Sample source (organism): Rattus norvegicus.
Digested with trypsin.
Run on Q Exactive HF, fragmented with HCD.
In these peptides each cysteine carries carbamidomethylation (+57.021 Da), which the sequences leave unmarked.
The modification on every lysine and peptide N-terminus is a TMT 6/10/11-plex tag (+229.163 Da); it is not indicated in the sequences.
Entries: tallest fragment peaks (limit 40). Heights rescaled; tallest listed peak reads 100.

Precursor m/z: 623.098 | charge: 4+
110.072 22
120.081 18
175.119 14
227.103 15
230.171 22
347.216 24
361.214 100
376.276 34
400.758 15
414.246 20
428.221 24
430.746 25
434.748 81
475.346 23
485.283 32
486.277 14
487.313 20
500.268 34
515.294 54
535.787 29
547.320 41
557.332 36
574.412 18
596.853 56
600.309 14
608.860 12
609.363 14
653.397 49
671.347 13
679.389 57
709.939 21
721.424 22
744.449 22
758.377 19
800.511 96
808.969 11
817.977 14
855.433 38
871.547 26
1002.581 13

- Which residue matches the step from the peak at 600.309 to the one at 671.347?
  The spacing of 71.038 matches alanine (A), whose residue mass is 71.037.

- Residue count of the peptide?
  It contains 19 residues.

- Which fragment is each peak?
  y(1) at 175.119, tag ion at 230.171, y(4) at 414.246, y(9)++ at 428.221, y(5) at 485.283, b(5)++ at 547.320, b(6)++ at 596.853, y(6) at 600.309, b(7)++ at 653.397, y(7) at 671.347, b(8)++ at 709.939, b(9)-H2O++ at 744.449, y(8) at 758.377, b(10)-H2O++ at 808.969, b(10)++ at 817.977, y(9) at 855.433

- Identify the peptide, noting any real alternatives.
    YIKDDVILSEPSADAPAAR (firm)
Probably co-isolated: VGTPHFMAPEVVK (3+), giving y(1) at 376.276, y(2) at 475.346, y(3) at 574.412, b(5) at 721.424, y(5) at 800.511, y(6) at 871.547, y(7) at 1002.581